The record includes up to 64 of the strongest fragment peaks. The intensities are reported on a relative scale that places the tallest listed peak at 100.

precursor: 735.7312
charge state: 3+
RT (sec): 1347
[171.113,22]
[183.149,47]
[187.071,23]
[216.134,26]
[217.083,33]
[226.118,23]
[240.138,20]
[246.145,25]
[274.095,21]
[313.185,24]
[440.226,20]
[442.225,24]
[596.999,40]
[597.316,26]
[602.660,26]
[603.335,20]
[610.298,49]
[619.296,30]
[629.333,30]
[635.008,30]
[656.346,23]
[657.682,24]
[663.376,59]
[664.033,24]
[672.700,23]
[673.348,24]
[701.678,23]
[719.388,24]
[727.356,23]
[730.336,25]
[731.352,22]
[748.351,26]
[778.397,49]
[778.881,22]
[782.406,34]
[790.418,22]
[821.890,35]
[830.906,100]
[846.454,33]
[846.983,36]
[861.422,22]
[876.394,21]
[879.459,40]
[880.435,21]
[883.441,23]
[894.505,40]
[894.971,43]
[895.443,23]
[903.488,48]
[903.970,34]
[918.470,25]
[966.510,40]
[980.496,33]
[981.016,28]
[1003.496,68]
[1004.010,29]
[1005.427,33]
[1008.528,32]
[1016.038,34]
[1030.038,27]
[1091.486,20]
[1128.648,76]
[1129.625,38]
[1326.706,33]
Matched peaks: 240.14 b2-H2O, 246.15 y2, 440.23 b8++, 610.30 b5, 778.40 b7, 790.42 y7, 861.42 b8-H2O, 879.46 b8, 880.44 b16++, 918.47 y8, 980.50 b18++, 1030.04 b19++, 1128.65 y10, 1326.71 y12
Candidate: TRHSQPATPTPLQSRTSIVQ
Confidence: probable, 90%
Mass error: +2.5 ppm
Explained intensity: 23%
Taxon: Homo sapiens
Stretches of unproven order: T1-Q5, P6-A7, P9-T10, P11-L12, S14-T16, S17-I18

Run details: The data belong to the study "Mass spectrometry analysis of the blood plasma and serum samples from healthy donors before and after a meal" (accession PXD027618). The sample comes from Homo sapiens. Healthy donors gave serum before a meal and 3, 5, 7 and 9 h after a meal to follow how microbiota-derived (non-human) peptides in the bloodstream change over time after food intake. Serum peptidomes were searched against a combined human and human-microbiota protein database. Sample conditions: material: blood serum; clinical group: healthy; extract: endogenous peptides (below 10 kDa ultrafiltrate, C18 desalted). The peptides were not produced by a protease digestion step. For these measurements the instrument was Q Exactive HF.